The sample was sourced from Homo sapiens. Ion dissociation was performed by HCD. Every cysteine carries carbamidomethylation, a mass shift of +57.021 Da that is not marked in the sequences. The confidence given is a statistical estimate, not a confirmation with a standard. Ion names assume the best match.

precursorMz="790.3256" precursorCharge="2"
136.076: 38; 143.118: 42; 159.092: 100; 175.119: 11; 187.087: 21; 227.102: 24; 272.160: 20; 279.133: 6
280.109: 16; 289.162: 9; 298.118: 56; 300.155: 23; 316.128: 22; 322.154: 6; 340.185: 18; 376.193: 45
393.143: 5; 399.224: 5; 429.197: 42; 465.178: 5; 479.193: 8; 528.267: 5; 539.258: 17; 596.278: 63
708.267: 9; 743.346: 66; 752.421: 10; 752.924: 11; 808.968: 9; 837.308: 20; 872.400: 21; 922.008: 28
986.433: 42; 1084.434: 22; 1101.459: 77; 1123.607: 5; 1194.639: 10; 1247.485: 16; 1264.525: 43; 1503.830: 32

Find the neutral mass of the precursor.
1578.637 Da, found by subtracting 1.00728 from the m/z and multiplying the difference by 2.

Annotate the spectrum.
  175.119 y1
  289.162 y2
  376.193 y3
  539.258 y4
  596.278 y5
  743.346 y6
  872.400 y7
  986.433 y8
  1101.459 y9
  1264.525 y10
  316.128 b2
  479.193 b3
  708.267 b5
  837.308 b6
  1084.434 y9-17
  1247.485 y10-17
  298.118 b2-18
  393.143 internal YDN
  465.178 internal WYD
  136.076 imm. Y
  159.092 imm. W

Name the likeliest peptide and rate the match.
[+42.0106]-SWYDNEFGYSNR 0.99